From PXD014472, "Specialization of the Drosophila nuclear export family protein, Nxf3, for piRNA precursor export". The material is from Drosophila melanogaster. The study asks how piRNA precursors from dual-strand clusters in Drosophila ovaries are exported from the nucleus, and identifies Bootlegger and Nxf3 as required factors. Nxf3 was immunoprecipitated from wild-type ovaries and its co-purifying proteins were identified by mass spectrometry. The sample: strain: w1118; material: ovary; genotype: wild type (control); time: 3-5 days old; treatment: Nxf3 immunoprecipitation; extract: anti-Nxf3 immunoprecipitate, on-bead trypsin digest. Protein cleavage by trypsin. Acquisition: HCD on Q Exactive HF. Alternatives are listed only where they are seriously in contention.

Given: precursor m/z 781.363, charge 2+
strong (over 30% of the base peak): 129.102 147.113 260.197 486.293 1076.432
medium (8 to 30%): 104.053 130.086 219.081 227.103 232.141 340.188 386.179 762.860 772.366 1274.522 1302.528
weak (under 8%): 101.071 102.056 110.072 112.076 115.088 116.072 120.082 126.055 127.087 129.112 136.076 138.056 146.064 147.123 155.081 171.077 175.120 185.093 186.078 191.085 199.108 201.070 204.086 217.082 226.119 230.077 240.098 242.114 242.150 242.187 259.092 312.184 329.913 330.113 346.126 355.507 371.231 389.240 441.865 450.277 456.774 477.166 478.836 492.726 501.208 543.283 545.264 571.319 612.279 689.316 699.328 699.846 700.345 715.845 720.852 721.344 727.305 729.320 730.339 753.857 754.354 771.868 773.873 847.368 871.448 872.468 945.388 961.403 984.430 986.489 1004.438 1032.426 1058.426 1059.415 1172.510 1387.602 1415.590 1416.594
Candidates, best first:
#1 MSEEVDRNDPELK, 99%
Formula: C63H104N18O26S | Monoisotopic mass: 1560.7090 Da | Intensity explained: 68% | Neutral mass: 1560.711 Da | Order not fixed by the main ion series: D6-R7
Assignments: y1 = 147.11, y2 = 260.20, y3 = 389.24, y4 = 486.29, y8 = 986.49, y9++ = 543.28, y12++ = 715.85, b2 = 219.08, b4 = 477.17, b7 = 847.37, b8 = 961.40, b9 = 1076.43, b11 = 1302.53, y1-H2O = 129.10, y1-NH3 = 130.09, y2-H2O = 242.19, y3-H2O = 371.23, b2-H2O = 201.07, b3-H2O = 330.11, b9-H2O = 1058.43, b9-NH3 = 1059.42, a2 = 191.09, internal PE-CO = 199.11, internal SE = 217.08, internal PE = 227.10, internal ND = 230.08, internal EE = 259.09, internal PEL = 340.19, internal SEE = 346.13, internal DRN = 386.18, internal DRND = 501.21, E immonium = 102.06, M immonium = 104.05